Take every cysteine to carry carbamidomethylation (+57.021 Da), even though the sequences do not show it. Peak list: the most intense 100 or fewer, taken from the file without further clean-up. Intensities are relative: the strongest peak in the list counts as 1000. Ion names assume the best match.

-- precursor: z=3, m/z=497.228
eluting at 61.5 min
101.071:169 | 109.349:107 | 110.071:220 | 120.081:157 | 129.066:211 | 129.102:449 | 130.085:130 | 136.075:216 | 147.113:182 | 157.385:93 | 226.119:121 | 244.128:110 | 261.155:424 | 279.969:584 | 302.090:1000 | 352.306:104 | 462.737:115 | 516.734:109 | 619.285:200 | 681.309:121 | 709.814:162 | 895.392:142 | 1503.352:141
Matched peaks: 147.113: y1; 261.155: y2; 619.285: y5; 895.392: y7; 516.734: y8(2+); 681.309: y11(2+); 709.814: y12(2+); 129.066: b2; 129.102: y1-H2O; 130.085: y1-NH3; 244.128: y2-NH3; 101.071: a2; 110.071: imm. H; 120.081: imm. F
Peptide matches: {"AGDTIHEFGWDNK": "99%"}
Mods: none
Calculated monoisotopic mass: 1488.6634 Da
Cleavages seen: 7 of 12
Precursor neutral mass: 1488.662 Da

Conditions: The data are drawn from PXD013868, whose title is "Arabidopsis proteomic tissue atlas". Organism(s): Arabidopsis thaliana. Conditions of this sample: strain: Columbia-0; genotype: wild type. Cleaved with trypsin. Spectra were recorded on Q Exactive HF using HCD fragmentation.